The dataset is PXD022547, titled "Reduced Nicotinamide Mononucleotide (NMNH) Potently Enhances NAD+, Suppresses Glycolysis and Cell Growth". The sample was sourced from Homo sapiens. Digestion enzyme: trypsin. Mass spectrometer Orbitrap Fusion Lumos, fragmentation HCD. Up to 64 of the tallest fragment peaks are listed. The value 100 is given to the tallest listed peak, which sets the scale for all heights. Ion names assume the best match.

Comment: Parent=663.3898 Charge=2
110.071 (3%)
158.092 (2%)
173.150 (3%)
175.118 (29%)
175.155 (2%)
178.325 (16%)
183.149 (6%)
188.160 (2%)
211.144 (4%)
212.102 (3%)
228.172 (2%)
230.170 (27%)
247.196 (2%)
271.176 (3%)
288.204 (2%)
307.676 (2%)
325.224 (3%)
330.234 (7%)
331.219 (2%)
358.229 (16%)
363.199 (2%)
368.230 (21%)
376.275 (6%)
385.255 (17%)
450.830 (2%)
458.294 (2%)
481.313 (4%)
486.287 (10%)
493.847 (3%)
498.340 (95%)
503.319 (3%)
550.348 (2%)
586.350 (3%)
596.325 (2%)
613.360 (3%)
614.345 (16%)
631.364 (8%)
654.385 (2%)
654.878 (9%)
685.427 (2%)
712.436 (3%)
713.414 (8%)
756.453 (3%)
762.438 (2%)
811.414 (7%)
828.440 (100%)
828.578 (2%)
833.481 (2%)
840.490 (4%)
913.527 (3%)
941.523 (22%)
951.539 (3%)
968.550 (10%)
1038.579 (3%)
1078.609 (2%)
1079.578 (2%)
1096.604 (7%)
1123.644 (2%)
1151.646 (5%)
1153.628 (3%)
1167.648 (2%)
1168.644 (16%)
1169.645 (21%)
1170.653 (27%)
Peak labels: b5 (828.440); y4 (498.340); y1 (175.118); tag ion (230.170); b6 (941.523); y3-NH3 (368.230); y3 (385.255); b3 (614.345); b1 (358.229); y8 (968.550); b2 (486.287); p-NH3++ (654.878); b4 (713.414); b5-NH3 (811.414); a1 (330.234); int(IP-CO) (183.149); y7 (840.490); int(IP) (211.144); y4-NH3 (481.313); a6 (913.527); y2-NH3 (271.176); b7 (1038.579); a3 (586.350); y5 (613.360); y6 (712.436); y1-NH3 (158.092); p-H2O++ (654.385); y2 (288.204); a2 (458.294)
Candidate: [+229.1629]-QQQVDIPLR (high, 99%)
Molecular formula: C55[13C]4H101N16[15N]O17 | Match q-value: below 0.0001 | From protein: Insulin-like growth factor 2 mRNA-binding protein 1 (IGF2BP1, Q9NZI8) | Organism: Homo sapiens | Observed mass: 1324.765 Da | Residues whose order the peaks leave open: none